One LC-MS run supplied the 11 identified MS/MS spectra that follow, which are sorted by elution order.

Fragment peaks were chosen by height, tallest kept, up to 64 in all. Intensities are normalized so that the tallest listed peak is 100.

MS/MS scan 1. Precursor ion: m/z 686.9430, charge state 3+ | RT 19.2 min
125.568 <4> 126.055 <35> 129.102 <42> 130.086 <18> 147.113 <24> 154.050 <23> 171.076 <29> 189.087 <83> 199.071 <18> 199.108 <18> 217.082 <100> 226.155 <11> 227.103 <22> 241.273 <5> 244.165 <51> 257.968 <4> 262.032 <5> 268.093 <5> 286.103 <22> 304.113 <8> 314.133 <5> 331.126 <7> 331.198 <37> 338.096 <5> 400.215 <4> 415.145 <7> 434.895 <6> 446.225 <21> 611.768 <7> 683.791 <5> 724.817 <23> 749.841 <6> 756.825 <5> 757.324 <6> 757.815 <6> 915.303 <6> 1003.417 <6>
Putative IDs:
1) SESENPESM[Oxidation]DSM[Oxidation]EKDSPK: 90%
Precursor mass error: +1.5 ppm | Protein match: Lipoprotein (TDE_2390, Q73JM7) | Protein positions: 32-49
Peak labels: {"y1-H2O": 129.102, "y1-NH3": 130.086, "y1": 147.113, "a2": 189.087, "b2-H2O": 199.071, "internal-PE-CO": 199.108, "b2": 217.082, "y2-H2O": 226.155, "internal-PE": 227.103, "y2": 244.165, "b3-H2O": 286.103, "b3": 304.113, "internal-PES": 314.133, "internal-SEN": 331.126, "y3": 331.198, "b4-H2O": 415.145, "y4": 446.225}

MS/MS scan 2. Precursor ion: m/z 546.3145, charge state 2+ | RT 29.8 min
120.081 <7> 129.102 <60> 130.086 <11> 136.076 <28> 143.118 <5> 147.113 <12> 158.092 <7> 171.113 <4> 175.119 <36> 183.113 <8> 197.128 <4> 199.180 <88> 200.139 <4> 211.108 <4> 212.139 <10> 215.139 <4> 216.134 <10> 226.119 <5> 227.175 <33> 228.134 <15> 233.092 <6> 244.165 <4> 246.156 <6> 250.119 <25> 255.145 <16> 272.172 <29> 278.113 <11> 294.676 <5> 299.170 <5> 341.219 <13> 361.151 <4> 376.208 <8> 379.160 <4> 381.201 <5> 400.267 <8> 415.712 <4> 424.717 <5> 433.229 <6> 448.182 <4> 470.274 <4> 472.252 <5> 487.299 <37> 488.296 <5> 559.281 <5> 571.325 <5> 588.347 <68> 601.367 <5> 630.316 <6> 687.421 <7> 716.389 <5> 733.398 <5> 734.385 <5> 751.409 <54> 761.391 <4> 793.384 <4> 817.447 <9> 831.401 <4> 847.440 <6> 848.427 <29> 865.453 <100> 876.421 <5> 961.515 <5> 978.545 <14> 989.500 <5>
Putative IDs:
1) LLNYTSKPR: 99%
Precursor mass error: +0.9 ppm | Protein match: Phosphoribulokinase/uridine kinase family protein (TDE_2289, Q73KC9) | Protein positions: 159-167
Peak labels: {"Imm-Y": 136.076, "y1-NH3": 158.092, "y1": 175.119, "a2": 199.180, "internal-LN-CO": 200.139, "internal-SK": 216.134, "b2": 227.175, "internal-LN": 228.134, "internal-NY-CO": 250.119, "y2-NH3": 255.145, "y2": 272.172, "internal-NY": 278.113, "y5++": 294.676, "b3": 341.219, "internal-NYT-H2O": 361.151, "y6++": 376.208, "internal-NYT": 379.160, "y3": 400.267, "y7-NH3++": 424.717, "y7++": 433.229, "y4-NH3": 470.274, "y4": 487.299, "y5-NH3": 571.325, "y5": 588.347, "y6-H2O": 733.398, "y6-NH3": 734.385, "y6": 751.409, "y7-H2O": 847.440, "y7-NH3": 848.427, "y7": 865.453, "y8-NH3": 961.515, "y8": 978.545}

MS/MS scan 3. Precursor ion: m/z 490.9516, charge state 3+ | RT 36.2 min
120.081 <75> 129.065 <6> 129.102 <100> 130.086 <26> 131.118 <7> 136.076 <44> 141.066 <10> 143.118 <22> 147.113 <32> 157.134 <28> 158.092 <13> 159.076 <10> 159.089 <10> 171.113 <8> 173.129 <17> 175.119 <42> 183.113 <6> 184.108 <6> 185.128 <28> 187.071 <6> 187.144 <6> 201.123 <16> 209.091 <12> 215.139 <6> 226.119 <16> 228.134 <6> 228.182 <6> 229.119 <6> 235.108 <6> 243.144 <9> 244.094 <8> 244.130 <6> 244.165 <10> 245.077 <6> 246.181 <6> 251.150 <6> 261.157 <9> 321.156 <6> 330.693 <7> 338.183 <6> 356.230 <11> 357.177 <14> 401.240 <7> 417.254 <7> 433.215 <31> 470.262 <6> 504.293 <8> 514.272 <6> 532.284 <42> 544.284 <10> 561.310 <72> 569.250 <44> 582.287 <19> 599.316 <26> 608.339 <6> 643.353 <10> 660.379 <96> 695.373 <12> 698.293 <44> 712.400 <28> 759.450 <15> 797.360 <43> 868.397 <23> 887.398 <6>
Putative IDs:
1) NKIENLVVGSNRK: 98%
Precursor mass error: +1.0 ppm | Protein match: Lipoprotein, putative (TDE_1110, Q73NP2) | Protein positions: 329-341
Peak labels: {"y1-H2O": 129.102, "y1-NH3": 130.086, "y1": 147.113, "b2-NH3": 226.119, "b2": 243.144, "internal-VGS": 244.130, "y6++": 330.693, "b3": 356.230, "internal-IEN": 357.177, "y3": 417.254, "internal-IENL": 470.262, "y4": 504.293, "y5-NH3": 544.284, "y5": 561.310, "b5-NH3": 582.287, "b5": 599.316, "y6-NH3": 643.353, "y6": 660.379, "b6-NH3": 695.373, "b6": 712.400, "y7": 759.450}

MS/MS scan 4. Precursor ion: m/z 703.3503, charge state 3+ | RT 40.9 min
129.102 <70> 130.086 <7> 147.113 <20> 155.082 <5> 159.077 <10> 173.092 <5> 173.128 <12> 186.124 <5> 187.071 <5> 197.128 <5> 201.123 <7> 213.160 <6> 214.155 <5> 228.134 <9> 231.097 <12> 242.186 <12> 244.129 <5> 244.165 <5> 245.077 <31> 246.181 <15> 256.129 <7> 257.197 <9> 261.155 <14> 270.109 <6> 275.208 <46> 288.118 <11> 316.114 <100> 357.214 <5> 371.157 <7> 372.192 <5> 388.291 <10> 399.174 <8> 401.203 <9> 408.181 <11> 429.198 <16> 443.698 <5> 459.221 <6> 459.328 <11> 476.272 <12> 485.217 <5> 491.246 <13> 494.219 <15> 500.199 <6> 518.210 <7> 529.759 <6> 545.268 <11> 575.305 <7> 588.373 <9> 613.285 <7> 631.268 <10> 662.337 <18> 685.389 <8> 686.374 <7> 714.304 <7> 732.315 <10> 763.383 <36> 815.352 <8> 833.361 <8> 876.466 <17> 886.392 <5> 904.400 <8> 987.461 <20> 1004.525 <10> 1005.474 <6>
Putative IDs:
1) TGGKDGDTTATVQITGETEVK: 99%
Precursor mass error: +0.5 ppm | Protein match: Surface antigen, putative (TDE_2735, Q73J41) | Protein positions: 103-123
Peak labels: {"y1-H2O": 129.102, "y1-NH3": 130.086, "y1": 147.113, "b2": 159.077, "y2": 246.181, "internal-TGE-H2O": 270.109, "internal-TGE": 288.118, "y3-H2O": 357.214, "internal-ITGE": 401.203, "b9-H2O++": 408.181, "b10-H2O++": 443.698, "b5": 459.221, "y4": 476.272, "b11-H2O++": 494.219, "b7": 631.268, "y6": 662.337, "b8-H2O": 714.304, "b8": 732.315, "y7": 763.383, "b9-H2O": 815.352, "b9": 833.361, "y8": 876.466, "b10-H2O": 886.392, "b10": 904.400, "y9": 1004.525}

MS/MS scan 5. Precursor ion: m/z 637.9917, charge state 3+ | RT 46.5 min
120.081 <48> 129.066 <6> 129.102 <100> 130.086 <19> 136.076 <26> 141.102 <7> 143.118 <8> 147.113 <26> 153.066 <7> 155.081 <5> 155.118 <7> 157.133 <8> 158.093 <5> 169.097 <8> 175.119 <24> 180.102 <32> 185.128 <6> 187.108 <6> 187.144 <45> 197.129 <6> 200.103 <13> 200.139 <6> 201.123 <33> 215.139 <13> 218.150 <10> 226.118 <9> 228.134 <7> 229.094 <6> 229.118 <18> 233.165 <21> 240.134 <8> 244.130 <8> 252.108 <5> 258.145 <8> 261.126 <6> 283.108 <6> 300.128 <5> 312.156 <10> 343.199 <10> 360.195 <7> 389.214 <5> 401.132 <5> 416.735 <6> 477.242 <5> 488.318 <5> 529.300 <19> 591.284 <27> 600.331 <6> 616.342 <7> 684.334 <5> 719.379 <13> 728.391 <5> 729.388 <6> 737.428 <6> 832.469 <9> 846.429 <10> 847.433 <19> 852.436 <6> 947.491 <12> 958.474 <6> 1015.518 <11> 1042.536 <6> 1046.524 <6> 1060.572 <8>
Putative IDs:
1) KFC[Carbamidomethyl]TESVLDIKNNSTR: 90%
Precursor mass error: +0.7 ppm | Protein match: Uncharacterized protein (TDE_2244, Q73KH4) | Protein positions: 63-78
Peak labels: {"Imm-F": 120.081, "y1-NH3": 158.093, "y1": 175.119, "y6++": 360.195, "y7++": 416.735, "y4": 477.242, "y5": 591.284, "y6": 719.379, "y7": 832.469, "y8": 947.491, "y9": 1060.572}

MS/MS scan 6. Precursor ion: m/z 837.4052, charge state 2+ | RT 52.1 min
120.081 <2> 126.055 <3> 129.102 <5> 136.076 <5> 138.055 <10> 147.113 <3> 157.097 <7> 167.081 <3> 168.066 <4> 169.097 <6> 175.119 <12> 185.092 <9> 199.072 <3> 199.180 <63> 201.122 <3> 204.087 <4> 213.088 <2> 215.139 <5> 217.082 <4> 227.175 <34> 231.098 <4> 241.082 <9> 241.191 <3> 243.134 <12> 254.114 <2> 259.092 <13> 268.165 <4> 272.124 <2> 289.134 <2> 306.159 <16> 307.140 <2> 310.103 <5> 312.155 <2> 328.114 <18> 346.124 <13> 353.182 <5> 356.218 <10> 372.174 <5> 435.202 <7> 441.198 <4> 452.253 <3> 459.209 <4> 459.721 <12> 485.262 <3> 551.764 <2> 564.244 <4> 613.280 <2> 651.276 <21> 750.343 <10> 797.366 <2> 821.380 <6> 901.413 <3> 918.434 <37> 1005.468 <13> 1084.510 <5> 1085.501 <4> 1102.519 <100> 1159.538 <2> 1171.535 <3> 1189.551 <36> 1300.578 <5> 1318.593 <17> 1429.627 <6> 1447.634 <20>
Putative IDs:
1) LIEESPSPAVSEEMR: 99%
Precursor mass error: -1.2 ppm | Protein match: biotin carboxylase (accC, Q73Q53) | Protein positions: 238-252
Peak labels: {"internal-SP-CO": 157.097, "internal-SP-H2O": 167.081, "internal-PA": 169.097, "y1": 175.119, "internal-SP": 185.092, "internal-ES-H2O": 199.072, "a2": 199.180, "internal-IE-CO": 215.139, "internal-ES": 217.082, "b2": 227.175, "internal-EE-CO": 231.098, "internal-EE-H2O": 241.082, "internal-IE": 243.134, "internal-SPS-H2O": 254.114, "internal-EE": 259.092, "internal-PAV": 268.165, "internal-SPS": 272.124, "y2-NH3": 289.134, "y2": 306.159, "internal-EES-H2O": 328.114, "internal-EES": 346.124, "internal-PSPA": 353.182, "b3": 356.218, "internal-IEE": 372.174, "y3": 435.202, "internal-PSPAV": 452.253, "internal-IEES": 459.209, "y8++": 459.721, "b4": 485.262, "y10++": 551.764, "y4": 564.244, "internal-PAVSEE": 613.280, "y5": 651.276, "y6": 750.343, "y7": 821.380, "y8-NH3": 901.413, "y8": 918.434, "y9": 1005.468, "y10-H2O": 1084.510, "y10-NH3": 1085.501, "y10": 1102.519, "y11-H2O": 1171.535, "y11": 1189.551, "y12-H2O": 1300.578, "y12": 1318.593, "y13-H2O": 1429.627, "y13": 1447.634}

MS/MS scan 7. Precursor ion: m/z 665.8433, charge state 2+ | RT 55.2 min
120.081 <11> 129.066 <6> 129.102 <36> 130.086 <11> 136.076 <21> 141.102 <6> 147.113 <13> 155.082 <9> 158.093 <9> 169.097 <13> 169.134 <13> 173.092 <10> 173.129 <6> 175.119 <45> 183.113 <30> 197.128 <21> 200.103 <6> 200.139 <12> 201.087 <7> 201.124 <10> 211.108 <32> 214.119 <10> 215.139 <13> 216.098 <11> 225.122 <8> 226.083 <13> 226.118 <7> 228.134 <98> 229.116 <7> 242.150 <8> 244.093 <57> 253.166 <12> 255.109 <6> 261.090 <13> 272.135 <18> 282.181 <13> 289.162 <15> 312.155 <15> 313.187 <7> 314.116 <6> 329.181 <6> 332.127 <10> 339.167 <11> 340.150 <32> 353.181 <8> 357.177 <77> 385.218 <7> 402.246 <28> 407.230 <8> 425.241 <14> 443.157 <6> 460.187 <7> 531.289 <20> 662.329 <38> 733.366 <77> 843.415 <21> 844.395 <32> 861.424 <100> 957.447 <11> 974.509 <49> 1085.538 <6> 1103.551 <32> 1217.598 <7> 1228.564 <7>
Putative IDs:
1) LNEIQAMEINR: 99%
Precursor mass error: +0.7 ppm | Protein match: Uncharacterized protein (TDE_0585, Q73Q59) | Protein positions: 439-449
Peak labels: {"y1-NH3": 158.093, "y1": 175.119, "internal-QA": 200.103, "a2": 200.139, "b2-NH3": 211.108, "internal-NE-CO": 216.098, "internal-NE-H2O": 226.083, "b2": 228.134, "internal-IQ": 242.150, "internal-NE": 244.093, "internal-ME": 261.090, "y2-NH3": 272.135, "y2": 289.162, "internal-IQA": 313.187, "internal-AME-H2O": 314.116, "a3": 329.181, "internal-AME": 332.127, "b3-H2O": 339.167, "b3-NH3": 340.150, "b3": 357.177, "y3-NH3": 385.218, "y3": 402.246, "internal-QAME": 460.187, "y4": 531.289, "y5": 662.329, "y6": 733.366, "y7-H2O": 843.415, "y7-NH3": 844.395, "y7": 861.424, "y8": 974.509, "y9-H2O": 1085.538, "y9": 1103.551, "y10": 1217.598}

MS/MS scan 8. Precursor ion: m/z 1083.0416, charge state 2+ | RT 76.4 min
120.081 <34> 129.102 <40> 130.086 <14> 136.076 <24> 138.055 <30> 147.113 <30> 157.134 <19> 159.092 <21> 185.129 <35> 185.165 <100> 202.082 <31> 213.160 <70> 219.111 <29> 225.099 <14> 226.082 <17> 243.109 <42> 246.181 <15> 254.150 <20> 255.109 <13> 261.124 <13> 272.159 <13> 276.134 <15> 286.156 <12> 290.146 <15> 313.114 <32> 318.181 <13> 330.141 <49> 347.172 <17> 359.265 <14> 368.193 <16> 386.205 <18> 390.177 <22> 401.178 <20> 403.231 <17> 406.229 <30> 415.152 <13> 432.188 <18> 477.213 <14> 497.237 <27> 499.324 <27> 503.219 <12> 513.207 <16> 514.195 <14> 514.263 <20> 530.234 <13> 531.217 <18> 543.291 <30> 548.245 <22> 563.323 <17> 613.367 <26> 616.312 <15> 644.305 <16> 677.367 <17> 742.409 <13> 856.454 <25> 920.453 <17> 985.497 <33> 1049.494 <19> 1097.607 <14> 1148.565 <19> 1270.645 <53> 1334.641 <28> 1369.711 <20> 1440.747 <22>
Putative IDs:
1) LASNQFAVWVENENGM[Oxidation]LVK: 99%
Precursor mass error: +2.9 ppm | Protein match: DUF2271 domain-containing protein (TDE_0525, Q73QB8) | Protein positions: 43-61
Peak labels: {"Imm-F": 120.081, "y1-H2O": 129.102, "y1-NH3": 130.086, "y1": 147.113, "a2": 157.134, "Imm-W": 159.092, "b2": 185.129, "y2": 246.181, "b3-H2O": 254.150, "b3": 272.159, "internal-FAV": 318.181, "internal-SNQ": 330.141, "internal-QFA": 347.172, "y3": 359.265, "b4-H2O": 368.193, "b4": 386.205, "internal-NQF": 390.177, "internal-ASNQ": 401.178, "internal-SNQF": 477.213, "b5-NH3": 497.237, "y5-CH4SO": 499.324, "b5": 514.263, "y5": 563.323, "y6-CH4SO": 613.367, "b6-NH3": 644.305, "y6": 677.367, "y7-CH4SO": 742.409, "y8-CH4SO": 856.454, "y8": 920.453, "y9-CH4SO": 985.497, "y9": 1049.494, "y10": 1148.565, "y11-CH4SO": 1270.645, "y11": 1334.641, "y12-CH4SO": 1369.711, "y13-CH4SO": 1440.747}

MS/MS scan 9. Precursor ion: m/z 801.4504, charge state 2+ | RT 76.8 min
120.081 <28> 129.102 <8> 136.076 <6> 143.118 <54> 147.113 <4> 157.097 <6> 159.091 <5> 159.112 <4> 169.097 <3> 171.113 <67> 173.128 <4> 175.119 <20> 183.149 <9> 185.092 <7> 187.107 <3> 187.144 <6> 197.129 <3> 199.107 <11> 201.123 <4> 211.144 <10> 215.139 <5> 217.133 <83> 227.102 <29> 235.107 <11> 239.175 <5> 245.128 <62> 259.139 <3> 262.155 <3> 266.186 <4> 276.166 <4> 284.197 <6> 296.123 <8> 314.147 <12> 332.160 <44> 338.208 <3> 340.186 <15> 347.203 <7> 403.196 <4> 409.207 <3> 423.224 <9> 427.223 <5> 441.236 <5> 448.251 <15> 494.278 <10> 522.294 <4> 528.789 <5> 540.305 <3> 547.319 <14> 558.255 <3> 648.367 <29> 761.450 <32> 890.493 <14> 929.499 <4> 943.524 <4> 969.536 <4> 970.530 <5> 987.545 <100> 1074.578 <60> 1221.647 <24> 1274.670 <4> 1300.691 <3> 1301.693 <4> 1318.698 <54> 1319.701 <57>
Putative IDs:
1) AVLPFSPELTVTATR: 99%
Precursor mass error: +2.4 ppm | Protein match: Uncharacterized protein (TDE_2708, Q73J68) | Protein positions: 1363-1377
Peak labels: {"Imm-F": 120.081, "a2": 143.118, "internal-SP-CO": 157.097, "b2": 171.113, "internal-TV-CO": 173.128, "y1": 175.119, "internal-LP-CO": 183.149, "internal-SP": 185.092, "internal-LT-CO": 187.144, "internal-LT-H2O": 197.129, "internal-PE-CO": 199.107, "internal-TV": 201.123, "internal-LP": 211.144, "internal-LT": 215.139, "internal-PF-CO": 217.133, "internal-PE": 227.102, "internal-FS": 235.107, "internal-PF": 245.128, "y2-NH3": 259.139, "b3-H2O": 266.186, "y2": 276.166, "b3": 284.197, "internal-PFS-H2O": 314.147, "internal-PFS": 332.160, "internal-PEL": 340.186, "y3": 347.203, "internal-PELT": 441.236, "y4": 448.251, "y9++": 494.278, "y10-H2O++": 528.789, "internal-PELTV": 540.305, "y5": 547.319, "internal-PFSPE": 558.255, "y6": 648.367, "y7": 761.450, "y8": 890.493, "y9-H2O": 969.536, "y9": 987.545, "y10": 1074.578, "y11": 1221.647, "y12-H2O": 1300.691, "y12-H2O 13C": 1301.693, "y12": 1318.698, "y12 13C": 1319.701}

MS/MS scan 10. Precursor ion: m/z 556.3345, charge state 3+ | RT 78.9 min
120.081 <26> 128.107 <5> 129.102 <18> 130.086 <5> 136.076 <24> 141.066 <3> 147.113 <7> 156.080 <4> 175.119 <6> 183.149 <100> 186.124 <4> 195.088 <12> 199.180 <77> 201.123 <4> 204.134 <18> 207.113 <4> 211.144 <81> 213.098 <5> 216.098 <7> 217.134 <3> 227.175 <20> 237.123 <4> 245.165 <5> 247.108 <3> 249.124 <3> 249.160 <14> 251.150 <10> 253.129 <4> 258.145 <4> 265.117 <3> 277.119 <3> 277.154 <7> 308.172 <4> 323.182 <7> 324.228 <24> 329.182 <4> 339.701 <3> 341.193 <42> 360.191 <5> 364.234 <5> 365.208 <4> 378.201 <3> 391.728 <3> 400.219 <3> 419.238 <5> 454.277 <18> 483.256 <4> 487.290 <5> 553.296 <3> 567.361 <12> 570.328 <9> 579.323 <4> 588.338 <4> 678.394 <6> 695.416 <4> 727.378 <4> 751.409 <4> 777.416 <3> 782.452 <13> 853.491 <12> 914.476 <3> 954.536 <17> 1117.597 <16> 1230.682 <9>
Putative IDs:
1) LLPIIYTASQLLHGK: 99%
Precursor mass error: -0.1 ppm | Protein match: Membrane protein insertase YidC (yidC, Q73JM1) | Protein positions: 508-522
Peak labels: {"y1-H2O": 129.102, "y1-NH3": 130.086, "Imm-Y": 136.076, "y1": 147.113, "internal-LP-CO": 183.149, "y2-H2O": 186.124, "internal-HG": 195.088, "a2": 199.180, "y2": 204.134, "internal-LP": 211.144, "internal-SQ": 216.098, "b2": 227.175, "internal-YT-CO": 237.123, "internal-YT-H2O": 247.108, "internal-IY-CO": 249.160, "internal-LH": 251.150, "internal-YT": 265.117, "internal-IY": 277.154, "internal-LHG": 308.172, "y3-H2O": 323.182, "b3": 324.228, "internal-SQL": 329.182, "y6-NH3++": 339.701, "y3": 341.193, "internal-IYT-H2O": 360.191, "internal-LLH": 364.234, "internal-IYT": 378.201, "y7++": 391.728, "internal-ASQL": 400.219, "y4": 454.277, "internal-PIIY": 487.290, "y5": 567.361, "internal-PIIYT": 588.338, "y6-NH3": 678.394, "y6": 695.416, "y7": 782.452, "y8": 853.491, "y9": 954.536, "y10": 1117.597, "y11": 1230.682}

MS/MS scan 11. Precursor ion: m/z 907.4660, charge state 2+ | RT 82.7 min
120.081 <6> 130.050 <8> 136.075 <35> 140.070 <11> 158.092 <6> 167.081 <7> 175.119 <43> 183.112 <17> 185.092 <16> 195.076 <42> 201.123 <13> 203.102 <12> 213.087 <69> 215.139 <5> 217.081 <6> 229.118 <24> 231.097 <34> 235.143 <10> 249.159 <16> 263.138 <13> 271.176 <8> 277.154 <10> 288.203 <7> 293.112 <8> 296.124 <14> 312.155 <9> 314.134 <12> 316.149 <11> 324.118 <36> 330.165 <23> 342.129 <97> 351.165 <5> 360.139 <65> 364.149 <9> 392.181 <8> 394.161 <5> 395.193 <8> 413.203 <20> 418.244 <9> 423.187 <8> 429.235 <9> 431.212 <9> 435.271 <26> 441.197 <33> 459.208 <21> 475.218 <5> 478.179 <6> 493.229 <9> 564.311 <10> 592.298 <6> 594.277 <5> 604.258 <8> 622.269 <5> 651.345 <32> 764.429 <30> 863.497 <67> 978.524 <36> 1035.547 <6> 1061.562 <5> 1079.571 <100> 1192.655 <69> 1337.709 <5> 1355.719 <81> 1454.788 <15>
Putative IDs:
1) ETEVYITDVISEFLR: 99%
Precursor mass error: +1.6 ppm | Protein match: HD domain protein (TDE_2279, Q73KD9) | Protein positions: 37-51
Peak labels: {"Imm-F": 120.081, "Imm-Y": 136.075, "y1-NH3": 158.092, "y1": 175.119, "internal-IS-H2O": 183.112, "internal-IS": 201.123, "a2": 203.102, "b2-H2O": 213.087, "internal-IT": 215.139, "internal-TD": 217.081, "internal-EV": 229.118, "b2": 231.097, "internal-VY-CO": 235.143, "internal-YI-CO": 249.159, "internal-VY": 263.138, "y2-NH3": 271.176, "internal-YI": 277.154, "y2": 288.203, "internal-TEV-H2O": 312.155, "internal-TDV": 316.149, "internal-TEV": 330.165, "b3-H2O": 342.129, "b3": 360.139, "internal-SEF": 364.149, "internal-EVY": 392.181, "y3-NH3": 418.244, "internal-ITDV": 429.235, "a4": 431.212, "y3": 435.271, "b4-H2O": 441.197, "b4": 459.208, "internal-TEVY": 493.229, "y4": 564.311, "a5": 594.277, "b5-H2O": 604.258, "b5": 622.269, "y5": 651.345, "y6": 764.429, "y7": 863.497, "y8": 978.524, "y9-H2O": 1061.562, "y9": 1079.571, "y10": 1192.655, "y11-H2O": 1337.709, "y11": 1355.719, "y12": 1454.788}

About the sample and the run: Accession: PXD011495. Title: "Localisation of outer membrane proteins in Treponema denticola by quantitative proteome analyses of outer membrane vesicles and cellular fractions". Organism of origin: Treponema denticola ATCC 35405. The sample: strain: ATCC 35405. Digestion protease: trypsin. Instrument of acquisition: Q Exactive.